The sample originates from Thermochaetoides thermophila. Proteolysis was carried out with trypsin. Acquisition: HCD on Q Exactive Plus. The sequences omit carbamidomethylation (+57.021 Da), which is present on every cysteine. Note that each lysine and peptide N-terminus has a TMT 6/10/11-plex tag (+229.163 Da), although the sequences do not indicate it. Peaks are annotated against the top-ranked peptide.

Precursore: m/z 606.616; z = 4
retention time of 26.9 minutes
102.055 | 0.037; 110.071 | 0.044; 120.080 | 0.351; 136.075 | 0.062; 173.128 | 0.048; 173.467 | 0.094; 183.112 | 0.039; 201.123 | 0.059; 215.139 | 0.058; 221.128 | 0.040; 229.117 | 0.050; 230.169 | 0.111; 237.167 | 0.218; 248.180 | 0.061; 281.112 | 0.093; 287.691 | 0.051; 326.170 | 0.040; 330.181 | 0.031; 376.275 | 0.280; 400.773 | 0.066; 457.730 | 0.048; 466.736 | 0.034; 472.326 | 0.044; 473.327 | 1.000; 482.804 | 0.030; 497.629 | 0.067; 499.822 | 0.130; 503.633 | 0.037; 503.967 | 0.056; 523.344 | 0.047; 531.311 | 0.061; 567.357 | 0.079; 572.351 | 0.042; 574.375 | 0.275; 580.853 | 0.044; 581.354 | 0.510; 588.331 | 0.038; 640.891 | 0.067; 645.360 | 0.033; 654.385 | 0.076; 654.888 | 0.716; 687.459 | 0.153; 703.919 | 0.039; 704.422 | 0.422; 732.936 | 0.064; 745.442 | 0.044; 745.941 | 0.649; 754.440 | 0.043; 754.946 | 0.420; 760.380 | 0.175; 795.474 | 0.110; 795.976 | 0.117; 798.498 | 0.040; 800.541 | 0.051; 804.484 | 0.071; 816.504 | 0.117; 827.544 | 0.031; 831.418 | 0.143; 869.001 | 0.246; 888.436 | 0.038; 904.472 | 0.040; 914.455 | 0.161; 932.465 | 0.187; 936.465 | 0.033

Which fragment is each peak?
376.275	y1 +K
473.327	y2 +P
237.167	y2++
574.375	y3 +T
287.691	y3++
687.459	y4 +I
816.504	y5 +E
800.541	b3 +KNV
400.773	b3++
499.822	b5++ +PT
581.354	b6++ +Y
654.888	b7++ +F
704.422	b8++ +V
754.946	b9++ +T
804.484	b10++ +V
869.001	b11++ +E
798.498	y5-H2O
572.351	b6-H2O++
745.941	b9-H2O++
795.474	b10-H2O++
173.128	internal VT-CO
183.112	internal VT-H2O
201.123	internal VT
215.139	internal IT
229.117	internal VE
102.055	immonium E
120.080	immonium F
136.075	immonium Y
230.169	intact tag
795.976	b10-H2O++ isotope

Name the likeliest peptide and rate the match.
* KNVPTYFVTVEITPK (99%)

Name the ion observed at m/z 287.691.
m/z 287.691 corresponds to y3++, i.e. the last 3 residues (TPK), charge 2+.

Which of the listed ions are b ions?
b3, b5, b6, b7, b8, b9, b10 and b11.